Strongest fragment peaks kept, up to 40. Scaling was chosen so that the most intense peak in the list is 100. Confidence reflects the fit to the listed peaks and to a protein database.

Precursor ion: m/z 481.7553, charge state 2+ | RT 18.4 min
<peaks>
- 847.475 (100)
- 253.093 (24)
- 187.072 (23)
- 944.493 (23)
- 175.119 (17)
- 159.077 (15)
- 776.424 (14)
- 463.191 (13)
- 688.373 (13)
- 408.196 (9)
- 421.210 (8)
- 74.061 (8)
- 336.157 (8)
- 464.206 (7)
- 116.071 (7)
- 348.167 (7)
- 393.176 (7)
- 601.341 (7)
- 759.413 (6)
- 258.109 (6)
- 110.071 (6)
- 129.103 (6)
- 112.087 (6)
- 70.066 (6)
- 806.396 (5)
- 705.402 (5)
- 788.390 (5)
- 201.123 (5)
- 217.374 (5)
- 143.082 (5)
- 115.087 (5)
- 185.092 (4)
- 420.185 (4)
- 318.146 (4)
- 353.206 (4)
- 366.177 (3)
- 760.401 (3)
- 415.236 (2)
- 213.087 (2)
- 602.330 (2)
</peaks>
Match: DAASSSLRR, 0.90
Mods: none
Precursor error: +2.0 ppm
From protein: Pleckstrin homology domain-containing family A member 6 (PLEKHA6, Q9Y2H5)
Protein positions: 438-446
Neutral mass: 961.496 Da
Residues the ladder does not order: S4-R8
Fragment annotation:
  112.087 immonium R-17
  115.087 int. AA-28
  143.082 int. AA
  159.077 a2
  175.119 y1
  187.072 b2
  201.123 int. SL
  258.109 b3
  353.206 y6(2+)
  415.236 y8-18(2+)
  601.341 y5-17
  688.373 y6-17
  705.402 y6
  759.413 y7-17
  760.401 a8
  788.390 b8
  847.475 y8

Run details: The sample under study is from Homo sapiens. The peptides went into the measurement without being digested by a protease. Spectra from orbitrap.